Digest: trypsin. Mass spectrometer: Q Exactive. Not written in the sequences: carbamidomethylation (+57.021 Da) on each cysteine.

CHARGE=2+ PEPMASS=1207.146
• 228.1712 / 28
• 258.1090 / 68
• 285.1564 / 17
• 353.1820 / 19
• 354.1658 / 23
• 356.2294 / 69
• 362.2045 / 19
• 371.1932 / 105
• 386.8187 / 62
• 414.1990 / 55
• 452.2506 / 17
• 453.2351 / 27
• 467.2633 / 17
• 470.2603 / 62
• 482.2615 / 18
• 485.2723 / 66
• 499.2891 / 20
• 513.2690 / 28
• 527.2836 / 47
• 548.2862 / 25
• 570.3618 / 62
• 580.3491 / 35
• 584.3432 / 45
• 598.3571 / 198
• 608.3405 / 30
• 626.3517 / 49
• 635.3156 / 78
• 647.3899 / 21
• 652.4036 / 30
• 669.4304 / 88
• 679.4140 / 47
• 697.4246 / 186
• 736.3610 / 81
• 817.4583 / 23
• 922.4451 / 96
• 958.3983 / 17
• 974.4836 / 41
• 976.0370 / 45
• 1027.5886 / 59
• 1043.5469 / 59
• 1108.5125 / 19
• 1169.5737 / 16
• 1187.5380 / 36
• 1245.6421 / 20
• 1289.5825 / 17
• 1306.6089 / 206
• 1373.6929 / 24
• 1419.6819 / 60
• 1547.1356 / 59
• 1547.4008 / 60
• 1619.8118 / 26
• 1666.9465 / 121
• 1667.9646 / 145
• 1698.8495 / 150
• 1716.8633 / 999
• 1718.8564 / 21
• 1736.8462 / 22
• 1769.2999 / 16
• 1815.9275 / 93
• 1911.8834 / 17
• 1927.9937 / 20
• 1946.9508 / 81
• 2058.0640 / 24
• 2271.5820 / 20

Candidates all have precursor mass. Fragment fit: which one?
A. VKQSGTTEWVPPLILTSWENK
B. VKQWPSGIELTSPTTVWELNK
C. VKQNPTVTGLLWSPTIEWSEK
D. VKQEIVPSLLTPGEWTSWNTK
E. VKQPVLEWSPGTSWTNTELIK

D
Match counts for b and y ions: 3 for A, 3 for B, 3 for C, 17 for D and 4 for E.

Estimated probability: 99%
Labelled peaks: 228.1712 -> b_2; 258.1090 -> int. QE; 353.1820 -> int. QEI-H2O; 356.2294 -> b_3; 362.2045 -> y_3; 371.1932 -> int. QEI; 467.2633 -> b_4-H2O; 470.2603 -> int. QEIV; 485.2723 -> b_4; 499.2891 -> int. KQEI; 548.2862 -> y_4; 570.3618 -> a_5; 580.3491 -> b_5-H2O; 598.3571 -> b_5; 635.3156 -> y_5; 669.4304 -> a_6; 679.4140 -> b_6-H2O; 697.4246 -> b_6; 736.3610 -> y_6; 922.4451 -> y_7; 1108.5125 -> y_9; 1187.5380 -> y_10-H2O; 1289.5825 -> y_11-NH3; 1306.6089 -> y_11; 1419.6819 -> y_12; 1619.8118 -> y_14; 1698.8495 -> y_15-H2O; 1716.8633 -> y_15; 1815.9275 -> y_16; 2058.0640 -> y_18